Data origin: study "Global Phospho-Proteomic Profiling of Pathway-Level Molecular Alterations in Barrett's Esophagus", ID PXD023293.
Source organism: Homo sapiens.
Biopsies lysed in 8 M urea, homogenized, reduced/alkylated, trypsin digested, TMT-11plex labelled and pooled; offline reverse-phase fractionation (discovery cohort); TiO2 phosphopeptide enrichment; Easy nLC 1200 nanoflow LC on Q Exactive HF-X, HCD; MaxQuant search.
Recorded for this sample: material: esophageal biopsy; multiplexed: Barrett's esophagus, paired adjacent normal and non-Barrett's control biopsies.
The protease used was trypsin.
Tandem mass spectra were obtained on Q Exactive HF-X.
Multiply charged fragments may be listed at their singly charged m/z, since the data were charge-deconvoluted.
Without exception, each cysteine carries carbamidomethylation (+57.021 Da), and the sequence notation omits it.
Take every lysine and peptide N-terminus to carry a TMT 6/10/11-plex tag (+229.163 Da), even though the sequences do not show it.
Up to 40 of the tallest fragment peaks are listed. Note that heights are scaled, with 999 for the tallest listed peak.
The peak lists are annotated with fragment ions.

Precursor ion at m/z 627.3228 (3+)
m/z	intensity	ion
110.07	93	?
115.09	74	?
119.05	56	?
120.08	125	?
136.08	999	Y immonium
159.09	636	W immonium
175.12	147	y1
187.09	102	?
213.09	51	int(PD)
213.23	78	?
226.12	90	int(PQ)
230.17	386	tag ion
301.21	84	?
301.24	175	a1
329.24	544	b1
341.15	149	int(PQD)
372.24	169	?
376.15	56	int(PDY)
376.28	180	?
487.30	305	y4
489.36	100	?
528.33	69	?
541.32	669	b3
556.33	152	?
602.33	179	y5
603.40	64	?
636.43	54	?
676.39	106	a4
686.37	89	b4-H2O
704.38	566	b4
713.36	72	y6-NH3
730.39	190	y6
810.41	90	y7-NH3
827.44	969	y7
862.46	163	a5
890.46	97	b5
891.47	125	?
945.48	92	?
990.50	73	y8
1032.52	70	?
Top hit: VPDYWYPQDLQAR
Estimated confidence: high, 99%
Mods: only the fixed ones; Molecular formula: C85[13C]4H127N20[15N]O24; Theoretical neutral mass: 1878.9467 Da; Error: -0.1 ppm; Bonds covered: 9 of 12; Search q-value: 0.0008; Protein: Glutathione S-transferase theta-1 (GSTT1, P30711); Protein positions: 80-92; Precursor neutral mass: 1878.947 Da; Order not shown by the fragments: P2-D3, L10-A12